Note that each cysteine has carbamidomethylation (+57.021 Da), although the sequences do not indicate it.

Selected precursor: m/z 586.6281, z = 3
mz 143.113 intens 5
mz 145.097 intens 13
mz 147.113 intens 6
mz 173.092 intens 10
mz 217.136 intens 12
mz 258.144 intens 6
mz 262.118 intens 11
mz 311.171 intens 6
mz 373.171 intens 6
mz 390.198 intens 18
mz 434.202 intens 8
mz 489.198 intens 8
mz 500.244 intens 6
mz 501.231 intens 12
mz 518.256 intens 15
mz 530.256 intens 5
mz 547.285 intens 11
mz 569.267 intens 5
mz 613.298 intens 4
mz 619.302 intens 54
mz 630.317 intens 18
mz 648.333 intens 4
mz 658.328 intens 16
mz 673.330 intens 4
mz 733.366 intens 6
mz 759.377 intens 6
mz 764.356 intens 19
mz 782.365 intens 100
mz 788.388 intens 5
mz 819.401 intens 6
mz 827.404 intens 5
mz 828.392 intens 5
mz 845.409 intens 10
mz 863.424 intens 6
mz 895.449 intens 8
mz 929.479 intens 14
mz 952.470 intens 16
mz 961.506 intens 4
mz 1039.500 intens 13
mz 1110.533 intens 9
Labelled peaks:
y1 +K: 147.113
y3 +NE: 390.198
y4 +Q: 518.256
y5 +T: 619.302
y6 +Y: 782.365
y7 +I: 895.449
y8 +G: 952.470
y9 +S: 1039.500
y10 +A: 1110.533
b2 +TA: 173.092
b4 +FN: 434.202
b5 +L: 547.285
b6 +T: 648.333
b9 +ASG: 863.424
y2-H2O: 258.144
y3-NH3: 373.171
y4-H2O: 500.244
y4-NH3: 501.231
y6-H2O: 764.356
b5-NH3: 530.256
b6-H2O: 630.317
b8-H2O: 788.388
b9-H2O: 845.409
a2: 145.097
internal FN: 262.118
Sequence: TAFNLTASGIYTQNEK [99%]
Modified residues: none
Molecular formula: C77H120N20O27
Calculated monoisotopic mass: 1756.8632 Da
Intensity explained: 79%
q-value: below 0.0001
Measured neutral mass: 1756.862 Da

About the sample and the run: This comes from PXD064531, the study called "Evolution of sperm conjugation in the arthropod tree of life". The study traces how sperm conjugation evolved across arthropods and uses comparative proteomics of spermatostyles (sperm conjugate structures) from true bugs to test for molecular convergence with beetles. Spermatostyles pooled from several males were prepared in two replicate samples per species, each split into four gel slices. Recorded for this sample: organism: Cuerna striata; material: spermatostyles (pooled from several males); extract: SDS-PAGE gel slice, in-gel tryptic digest; fraction: gel slice 4. The peptides result from digestion with trypsin. For these measurements the instrument was Orbitrap Fusion Lumos.